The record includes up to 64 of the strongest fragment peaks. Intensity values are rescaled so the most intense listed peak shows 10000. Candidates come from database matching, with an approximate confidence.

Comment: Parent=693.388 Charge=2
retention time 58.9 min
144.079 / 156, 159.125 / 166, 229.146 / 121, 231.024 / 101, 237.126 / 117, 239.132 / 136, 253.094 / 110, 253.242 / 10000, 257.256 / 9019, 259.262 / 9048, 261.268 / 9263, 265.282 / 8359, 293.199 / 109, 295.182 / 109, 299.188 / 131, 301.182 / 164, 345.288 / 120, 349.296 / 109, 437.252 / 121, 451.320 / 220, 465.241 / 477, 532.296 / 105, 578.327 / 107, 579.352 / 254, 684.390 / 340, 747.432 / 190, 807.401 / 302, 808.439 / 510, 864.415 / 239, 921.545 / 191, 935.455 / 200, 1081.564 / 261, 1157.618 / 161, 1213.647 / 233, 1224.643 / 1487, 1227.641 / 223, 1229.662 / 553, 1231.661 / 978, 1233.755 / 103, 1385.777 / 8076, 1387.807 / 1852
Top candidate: (+304.21)-C(+57.02)LDNGAK(+304.21)
Confidence: medium
Neutral mass: 1384.761 Da
Peak labels: a1 at 437.252; y1 at 451.320; b1 at 465.241; b2 at 578.327; precursor-H2O++ at 684.390; b4 at 807.401; y5 at 808.439; b5 at 864.415; y6 at 921.545; b6 at 935.455

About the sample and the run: The sample material stems from Cricetulus griseus. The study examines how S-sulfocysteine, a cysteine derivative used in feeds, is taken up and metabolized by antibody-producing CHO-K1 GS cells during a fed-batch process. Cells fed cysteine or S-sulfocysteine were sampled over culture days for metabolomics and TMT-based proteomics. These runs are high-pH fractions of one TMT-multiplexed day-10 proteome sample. Conditions of this sample: run type: fraction series; strain: CHO-K1 GS; material: cells; extract: tryptic peptides, high pH reversed-phase fraction; fraction: fraction 3. The protein sample was treated with trypsin for digestion. Recorded on timsTOF Pro.